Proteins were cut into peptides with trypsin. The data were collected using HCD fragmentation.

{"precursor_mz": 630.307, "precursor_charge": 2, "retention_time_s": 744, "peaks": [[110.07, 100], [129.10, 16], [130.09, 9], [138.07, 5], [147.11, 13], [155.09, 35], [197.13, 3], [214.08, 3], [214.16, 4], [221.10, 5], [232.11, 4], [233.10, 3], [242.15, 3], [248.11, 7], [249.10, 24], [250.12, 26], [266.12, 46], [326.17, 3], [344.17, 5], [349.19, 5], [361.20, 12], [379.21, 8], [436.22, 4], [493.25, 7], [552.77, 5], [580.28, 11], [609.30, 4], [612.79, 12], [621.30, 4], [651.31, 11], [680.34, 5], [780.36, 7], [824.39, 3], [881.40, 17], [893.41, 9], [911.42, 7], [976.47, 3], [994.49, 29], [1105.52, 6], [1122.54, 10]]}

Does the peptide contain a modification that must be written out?
No, none to report.

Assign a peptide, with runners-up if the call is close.
HQLTEASGSVCK [firm, 99%]

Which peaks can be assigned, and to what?
* 147.11 = y1
* 250.12 = y2
* 349.19 = y3
* 436.22 = y4
* 493.25 = y5
* 580.28 = y6
* 651.31 = y7
* 780.36 = y8
* 881.40 = y9
* 994.49 = y10
* 1122.54 = y11
* 266.12 = b2
* 379.21 = b3
* 609.30 = b5
* 680.34 = b6
* 824.39 = b8
* 911.42 = b9
* 129.10 = y1-H2O
* 130.09 = y1-NH3
* 232.11 = y2-H2O
* 233.10 = y2-NH3
* 976.47 = y10-H2O
* 1105.52 = y11-NH3
* 552.77 = y11-H2O++
* 248.11 = b2-H2O
* 249.10 = b2-NH3
* 361.20 = b3-H2O
* 893.41 = b9-H2O
* 621.30 = p-H2O++
* 214.16 = int QL-CO
* 242.15 = int QL
* 110.07 = H immonium

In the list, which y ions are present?
y1, y2, y3, y4, y5, y6, y7, y8, y9, y10 and y11.

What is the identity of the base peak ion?
The peak at m/z 110.07 is the ion H immonium, which here means the immonium ion of histidine.

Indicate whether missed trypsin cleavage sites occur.
It has none.

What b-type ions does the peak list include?
b2, b3, b5, b6, b8 and b9.